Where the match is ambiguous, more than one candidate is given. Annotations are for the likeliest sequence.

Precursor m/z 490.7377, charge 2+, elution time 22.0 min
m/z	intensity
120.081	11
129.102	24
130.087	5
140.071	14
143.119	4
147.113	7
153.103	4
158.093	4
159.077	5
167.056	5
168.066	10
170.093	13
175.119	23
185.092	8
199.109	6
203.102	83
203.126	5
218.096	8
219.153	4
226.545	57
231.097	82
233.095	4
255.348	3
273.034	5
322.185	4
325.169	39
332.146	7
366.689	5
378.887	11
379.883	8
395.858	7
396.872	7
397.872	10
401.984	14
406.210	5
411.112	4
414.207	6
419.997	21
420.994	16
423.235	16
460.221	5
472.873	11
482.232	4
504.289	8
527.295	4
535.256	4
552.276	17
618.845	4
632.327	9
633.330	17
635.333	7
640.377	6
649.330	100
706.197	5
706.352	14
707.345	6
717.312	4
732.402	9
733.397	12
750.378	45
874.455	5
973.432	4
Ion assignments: 175.12 y1+ +R, 322.19 y2+ +F, 423.24 y3+ +T, 552.28 y4+ +E, 649.33 y5+ +P, 325.17 y5++, 750.38 y6+ +T, 231.10 b2+ +TE, 332.15 b3+ +T, 158.09 y1-NH3+, 406.21 y3-NH3+, 535.26 y4-NH3+, 366.69 y6-H2O++, 203.10 a2+, 199.11 TP internal, 120.08 imm. F
Hits: {"TETPETFR": "firm, 99%"}
Modifications: none
Theoretical neutral mass: 979.4611 Da
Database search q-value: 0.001
Order taken from the database: T1-E2

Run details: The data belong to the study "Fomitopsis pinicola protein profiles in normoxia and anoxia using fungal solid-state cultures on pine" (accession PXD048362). Sample species: Fomitopsis pinicola. The proteins underwent trypsin digestion. Acquired on Orbitrap Exploris 480.